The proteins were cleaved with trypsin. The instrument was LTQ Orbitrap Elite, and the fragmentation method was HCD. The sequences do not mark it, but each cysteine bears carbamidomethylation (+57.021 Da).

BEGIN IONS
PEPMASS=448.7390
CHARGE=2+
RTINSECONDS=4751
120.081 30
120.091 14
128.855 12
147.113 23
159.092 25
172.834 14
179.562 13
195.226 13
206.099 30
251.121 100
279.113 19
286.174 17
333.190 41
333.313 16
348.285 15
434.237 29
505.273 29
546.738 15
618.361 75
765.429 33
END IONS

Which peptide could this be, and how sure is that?
MFLATWK
Confidence: secure
Next best: none in contention

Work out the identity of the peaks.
{"y1 +K": 147.113, "y2 +W": 333.190, "y3 +T": 434.237, "y4 +A": 505.273, "y5 +L": 618.361, "y6 +F": 765.429, "b2 +MF": 279.113, "a2": 251.121, "LAT internal": 286.174, "imm. F": 120.081, "imm. W": 159.092}